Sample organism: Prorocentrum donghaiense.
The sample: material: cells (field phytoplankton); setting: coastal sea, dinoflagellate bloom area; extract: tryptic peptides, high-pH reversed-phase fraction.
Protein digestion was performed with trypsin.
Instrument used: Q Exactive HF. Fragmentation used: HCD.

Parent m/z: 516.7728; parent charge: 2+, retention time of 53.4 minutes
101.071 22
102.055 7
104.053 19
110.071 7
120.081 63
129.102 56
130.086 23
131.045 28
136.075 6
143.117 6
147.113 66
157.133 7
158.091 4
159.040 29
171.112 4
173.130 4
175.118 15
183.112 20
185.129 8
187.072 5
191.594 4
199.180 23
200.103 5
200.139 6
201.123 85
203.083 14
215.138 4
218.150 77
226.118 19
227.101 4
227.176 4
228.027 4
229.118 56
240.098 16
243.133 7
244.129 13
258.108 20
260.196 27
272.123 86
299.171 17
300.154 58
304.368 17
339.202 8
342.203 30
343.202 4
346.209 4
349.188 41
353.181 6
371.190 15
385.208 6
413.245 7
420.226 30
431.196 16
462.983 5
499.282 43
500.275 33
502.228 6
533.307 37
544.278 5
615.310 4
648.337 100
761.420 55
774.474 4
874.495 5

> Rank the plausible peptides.
[+43.0058]-DLLDLAMAK
Estimated confidence: 90%

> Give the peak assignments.
M immonium 104.053
y1-H2O 129.102
y1-NH3 130.086
a1 131.045
y1 147.113
int LA-CO 157.133
b1 159.040
int LA 185.129
int LL-CO 199.180
y2-H2O 200.139
y2-NH3 201.123
int AM 203.083
y2 218.150
int LL 227.176
int LD 229.118
a2 244.129
b2 272.123
int DLA 300.154
int LLD 342.203
y3 349.188
b3 385.208
y4 420.226
int DLAM 431.196
y5 533.307
y6 648.337
y7 761.420

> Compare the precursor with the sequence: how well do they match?
Referenced to the computed m/z of 516.7733, the error is -1.0 ppm.

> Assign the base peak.
m/z 648.337, ion y6, the last 6 residues (DLAMAK), charge 1+.

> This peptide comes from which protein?
Ribosomal eL28/Mak16 domain-containing protein (PCOR1329_LOCUS33691, A0ABN9SY92, Prorocentrum cordatum), residues 366 to 374; the same sequence is also encoded elsewhere (other genes: 1).